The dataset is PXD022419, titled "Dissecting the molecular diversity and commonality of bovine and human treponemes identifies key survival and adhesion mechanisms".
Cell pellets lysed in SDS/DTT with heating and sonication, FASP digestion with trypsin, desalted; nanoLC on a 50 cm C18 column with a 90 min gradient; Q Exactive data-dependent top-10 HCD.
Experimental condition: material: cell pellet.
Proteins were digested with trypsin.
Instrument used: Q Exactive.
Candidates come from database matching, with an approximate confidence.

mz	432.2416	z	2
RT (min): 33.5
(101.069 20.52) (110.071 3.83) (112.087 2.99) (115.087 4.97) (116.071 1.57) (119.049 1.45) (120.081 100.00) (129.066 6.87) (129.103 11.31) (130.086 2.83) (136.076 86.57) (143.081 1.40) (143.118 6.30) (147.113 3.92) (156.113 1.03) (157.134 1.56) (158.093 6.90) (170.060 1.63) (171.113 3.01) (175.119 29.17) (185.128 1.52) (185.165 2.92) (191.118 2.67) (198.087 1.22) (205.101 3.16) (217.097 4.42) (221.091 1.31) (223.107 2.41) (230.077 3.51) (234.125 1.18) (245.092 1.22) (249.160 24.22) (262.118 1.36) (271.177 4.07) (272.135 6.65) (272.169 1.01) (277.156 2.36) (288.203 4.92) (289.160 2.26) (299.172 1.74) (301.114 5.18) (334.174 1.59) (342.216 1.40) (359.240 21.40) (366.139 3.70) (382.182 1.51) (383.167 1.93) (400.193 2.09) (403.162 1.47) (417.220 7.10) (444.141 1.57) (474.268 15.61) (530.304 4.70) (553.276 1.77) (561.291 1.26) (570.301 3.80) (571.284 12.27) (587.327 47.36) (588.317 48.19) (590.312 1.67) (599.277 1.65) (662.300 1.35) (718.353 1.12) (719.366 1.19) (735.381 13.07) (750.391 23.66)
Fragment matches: 175.12 = y1 +R; 289.16 = y2 +N; 417.22 = y3 +Q; 530.30 = y4 +L; 587.33 = y5 +G; 750.39 = y6 +Y; 277.16 = b2 +LY; 334.17 = b3 +G; 158.09 = y1-NH3; 272.14 = y2-NH3; 400.19 = y3-NH3; 570.30 = y5-NH3; 249.16 = a2; 143.12 = GL-CO internal; 171.11 = GL internal; 221.09 = YG internal; 299.17 = GLQ internal; 112.09 = immonium R-NH3; 136.08 = immonium Y
Top hit: LYGLQNR
Assignment confidence: 99%
Not ruled out: none
PTMs: none | Chemical formula: C38H62N12O11 | Error: +2.9 ppm | Share of listed intensity explained: 44% | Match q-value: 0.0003 | Measured neutral mass: 862.469 Da | Residues whose order the peaks leave open: none